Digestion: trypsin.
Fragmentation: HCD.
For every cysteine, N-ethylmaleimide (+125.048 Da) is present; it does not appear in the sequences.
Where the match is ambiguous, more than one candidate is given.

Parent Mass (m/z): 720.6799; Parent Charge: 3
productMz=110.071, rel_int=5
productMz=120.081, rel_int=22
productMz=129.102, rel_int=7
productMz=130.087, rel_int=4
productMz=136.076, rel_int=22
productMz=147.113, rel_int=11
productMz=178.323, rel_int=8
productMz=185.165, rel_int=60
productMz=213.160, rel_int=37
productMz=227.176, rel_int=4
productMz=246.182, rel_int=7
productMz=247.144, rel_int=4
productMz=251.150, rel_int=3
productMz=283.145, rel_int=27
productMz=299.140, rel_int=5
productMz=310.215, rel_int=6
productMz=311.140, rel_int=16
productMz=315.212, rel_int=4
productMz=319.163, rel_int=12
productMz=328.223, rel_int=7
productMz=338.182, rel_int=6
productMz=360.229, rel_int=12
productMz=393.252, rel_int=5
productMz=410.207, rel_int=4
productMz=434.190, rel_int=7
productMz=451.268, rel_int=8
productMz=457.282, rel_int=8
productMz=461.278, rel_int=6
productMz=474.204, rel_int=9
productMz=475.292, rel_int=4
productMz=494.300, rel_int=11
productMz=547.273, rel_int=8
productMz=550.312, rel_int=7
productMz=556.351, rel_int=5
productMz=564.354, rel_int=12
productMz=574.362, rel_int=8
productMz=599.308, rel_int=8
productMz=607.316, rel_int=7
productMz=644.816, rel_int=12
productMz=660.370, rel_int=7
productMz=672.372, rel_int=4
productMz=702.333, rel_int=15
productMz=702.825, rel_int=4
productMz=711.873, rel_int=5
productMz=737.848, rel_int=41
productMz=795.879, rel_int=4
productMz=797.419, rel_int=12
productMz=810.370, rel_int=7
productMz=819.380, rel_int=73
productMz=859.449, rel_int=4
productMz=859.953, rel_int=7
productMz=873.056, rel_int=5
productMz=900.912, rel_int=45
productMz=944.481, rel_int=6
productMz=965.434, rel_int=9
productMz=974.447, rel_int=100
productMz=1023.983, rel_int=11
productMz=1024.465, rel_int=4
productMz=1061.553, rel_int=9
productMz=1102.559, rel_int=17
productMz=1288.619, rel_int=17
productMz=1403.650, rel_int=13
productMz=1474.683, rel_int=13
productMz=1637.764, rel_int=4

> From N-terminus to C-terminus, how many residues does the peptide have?
Number of residues: 19.

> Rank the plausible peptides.
IVFYYADGEGTFHLLDGDK
ID confidence: secure

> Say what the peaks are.
974.45 y17(2+), 819.38 y15(2+), 185.17 a2, 900.91 y16(2+), 737.85 y14(2+), 213.16 b2, 283.15 int FY-28, 120.08 Imm-F, 136.08 Imm-Y, 1102.56 y10, 1288.62 y12, 311.14 int FY, 702.33 y13(2+), 1403.65 y13, 1474.68 y14, 319.16 y3, 797.42 y7, 360.23 b3, 644.82 y12(2+), 147.11 y1, 1023.98 y18(2+), 474.20 int FYY, 965.43 y17-18(2+), 547.27 y5, 129.10 y1-18, 810.37 y15-18(2+), 434.19 y4, 944.48 y8, 110.07 Imm-H, 227.18 int LL, 130.09 y1-17, 1637.76 y15, 410.21 int VFY, 247.14 int VF, 251.15 int HL

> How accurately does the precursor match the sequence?
The m/z calculates to 720.6810, so the error is -1.5 ppm.

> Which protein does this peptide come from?
Phosphoacetylglucosamine mutase (FGENESH: predicted gene_3.196, A0A0K3C845, Rhodotorula toruloides), residues 295 to 313 (other genes whose proteins hold it: 2).

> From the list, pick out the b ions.
b2 and b3.